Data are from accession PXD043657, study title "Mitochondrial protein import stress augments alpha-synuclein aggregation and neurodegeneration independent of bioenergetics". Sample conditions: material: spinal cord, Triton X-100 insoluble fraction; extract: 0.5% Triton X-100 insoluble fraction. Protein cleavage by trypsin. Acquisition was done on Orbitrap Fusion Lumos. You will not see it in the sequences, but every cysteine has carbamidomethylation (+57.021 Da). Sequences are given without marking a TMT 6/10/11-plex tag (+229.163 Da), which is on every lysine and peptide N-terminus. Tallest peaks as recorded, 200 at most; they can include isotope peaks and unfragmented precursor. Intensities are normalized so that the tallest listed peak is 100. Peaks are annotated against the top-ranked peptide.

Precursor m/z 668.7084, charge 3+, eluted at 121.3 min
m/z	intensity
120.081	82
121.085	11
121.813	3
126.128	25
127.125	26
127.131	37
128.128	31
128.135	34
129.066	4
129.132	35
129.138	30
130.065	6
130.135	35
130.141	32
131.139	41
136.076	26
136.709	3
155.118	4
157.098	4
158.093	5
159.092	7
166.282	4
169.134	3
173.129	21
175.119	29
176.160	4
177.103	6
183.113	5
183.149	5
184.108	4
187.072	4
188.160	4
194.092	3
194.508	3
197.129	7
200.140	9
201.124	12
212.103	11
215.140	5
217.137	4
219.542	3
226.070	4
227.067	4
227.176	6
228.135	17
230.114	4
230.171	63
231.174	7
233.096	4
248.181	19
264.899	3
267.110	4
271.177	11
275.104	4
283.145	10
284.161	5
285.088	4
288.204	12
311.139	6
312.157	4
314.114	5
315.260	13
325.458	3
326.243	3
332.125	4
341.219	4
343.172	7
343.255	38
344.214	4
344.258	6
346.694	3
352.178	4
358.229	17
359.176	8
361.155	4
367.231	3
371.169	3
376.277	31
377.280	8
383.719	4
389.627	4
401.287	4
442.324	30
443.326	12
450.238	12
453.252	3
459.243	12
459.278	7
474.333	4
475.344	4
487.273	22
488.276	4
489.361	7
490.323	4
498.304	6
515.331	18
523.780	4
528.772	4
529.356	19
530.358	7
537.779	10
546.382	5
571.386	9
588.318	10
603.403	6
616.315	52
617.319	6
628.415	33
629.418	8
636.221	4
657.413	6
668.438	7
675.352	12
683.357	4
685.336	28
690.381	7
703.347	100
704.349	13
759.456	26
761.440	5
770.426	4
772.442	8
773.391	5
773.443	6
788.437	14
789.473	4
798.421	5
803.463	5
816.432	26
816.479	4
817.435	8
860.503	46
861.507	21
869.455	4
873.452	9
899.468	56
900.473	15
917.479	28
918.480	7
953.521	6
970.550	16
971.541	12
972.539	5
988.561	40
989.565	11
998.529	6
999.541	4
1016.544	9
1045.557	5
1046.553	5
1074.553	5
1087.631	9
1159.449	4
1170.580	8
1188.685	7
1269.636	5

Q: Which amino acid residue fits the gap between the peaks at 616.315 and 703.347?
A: The gap amounts to 87.032; the matching residue is serine (S) at residue mass 87.032.

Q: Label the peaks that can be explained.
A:
y1: 175.119
y2: 288.204
y3: 401.287
y4: 515.331
y5: 628.415
y6: 759.456
y7: 860.503
y8: 988.561
y9: 1087.631
y10: 1188.685
b1: 358.229
b2: 487.273
b3: 616.315
b4: 703.347
b5: 816.432
b6: 917.479
b7: 1016.544
y1-17: 158.093
y2-17: 271.177
y4-17: 498.304
y8-18: 970.550
y8-17: 971.541
b4-18: 685.336
b5-18: 798.421
b6-18: 899.468
b7-18: 998.529
a2: 459.278
a3: 588.318
a4: 675.352
a5: 788.437
SI-28 internal: 173.129
SI-18 internal: 183.113
IT-18 internal: 197.129
VQ-28 internal: 200.140
SI internal: 201.124
QT-18 internal: 212.103
IT internal: 215.140
IL internal: 227.176
VQ internal: 228.135
QT internal: 230.114
TM internal: 233.096
INI internal: 341.219
MIN internal: 359.176
QTM internal: 361.155
tag ion: 230.171
reporter ion: 126.128
reporter ion: 127.125
reporter ion: 127.131
reporter ion: 128.128
reporter ion: 128.135
reporter ion: 129.132
reporter ion: 129.138
reporter ion: 130.135
reporter ion: 130.141
reporter ion: 131.139
tag ion 13C: 231.174
b2 13C: 488.276
b3 13C: 617.319
y5 13C: 629.418
b4 13C: 704.349
b5 13C: 817.435
y7 13C: 861.507
b6-18 13C: 900.473
b6 13C: 918.480
y8-17 13C: 972.539
y8 13C: 989.565
b7-18 13C: 999.541

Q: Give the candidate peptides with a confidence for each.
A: QEESITVQTMINILR (near certain)